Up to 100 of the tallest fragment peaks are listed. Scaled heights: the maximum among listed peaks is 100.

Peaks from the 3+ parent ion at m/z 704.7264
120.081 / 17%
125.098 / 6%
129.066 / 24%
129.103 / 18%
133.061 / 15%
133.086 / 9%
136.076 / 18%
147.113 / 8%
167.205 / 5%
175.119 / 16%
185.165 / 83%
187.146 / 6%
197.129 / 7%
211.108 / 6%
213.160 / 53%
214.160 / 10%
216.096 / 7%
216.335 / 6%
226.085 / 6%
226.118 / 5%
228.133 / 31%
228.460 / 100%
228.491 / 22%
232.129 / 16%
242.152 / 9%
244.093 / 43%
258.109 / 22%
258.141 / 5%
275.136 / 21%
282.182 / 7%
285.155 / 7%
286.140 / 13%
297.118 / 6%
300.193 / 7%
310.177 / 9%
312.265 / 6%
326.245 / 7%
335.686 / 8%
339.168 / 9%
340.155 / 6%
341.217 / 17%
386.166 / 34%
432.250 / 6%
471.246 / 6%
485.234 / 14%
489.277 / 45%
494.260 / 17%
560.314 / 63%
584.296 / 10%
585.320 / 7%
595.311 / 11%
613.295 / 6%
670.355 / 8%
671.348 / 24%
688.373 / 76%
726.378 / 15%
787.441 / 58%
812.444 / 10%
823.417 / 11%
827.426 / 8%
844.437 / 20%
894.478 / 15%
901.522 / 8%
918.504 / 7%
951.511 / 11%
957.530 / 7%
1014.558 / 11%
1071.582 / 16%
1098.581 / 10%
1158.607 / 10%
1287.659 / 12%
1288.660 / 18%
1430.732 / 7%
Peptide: LVIVSLM[+15.9949]ELFKDITPSYK (confident, 99%)
Bond coverage: 10 of 17
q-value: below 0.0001
From protein: Nucleolar complex protein 3 homolog (NOC3L, Q8WTT2)
Location: 257-274
Species: Homo sapiens
Neutral mass: 2111.157 Da
Order taken from the database: L1-V2, S5-L9, D12-I13, P15-S16
Peak labels:
  120.081 F immonium
  129.103 y(1)-18
  136.076 Y immonium
  147.113 y(1)
  185.165 a(2)
  213.160 b(2)
  282.182 internal IVS-18
  286.140 internal TPS
  300.193 internal IVS
  310.177 y(2)
  326.245 b(3)
  494.260 y(4)
  595.311 y(5)
  823.417 y(7)
  844.437 y(14)^2+
  951.511 y(8)
  1098.581 y(9)

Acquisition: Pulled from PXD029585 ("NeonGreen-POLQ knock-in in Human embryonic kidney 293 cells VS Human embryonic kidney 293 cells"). This one is from Homo sapiens. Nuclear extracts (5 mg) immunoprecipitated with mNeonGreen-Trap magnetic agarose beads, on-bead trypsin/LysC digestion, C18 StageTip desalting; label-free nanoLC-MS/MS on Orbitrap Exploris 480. Conditions of this sample: strain: HEK-293T; material: nuclear extract; extract: mNeonGreen-Trap immunoprecipitation. Proteins were proteolysed with trypsin. Fragment spectra were generated by HCD and measured on Orbitrap Exploris 480.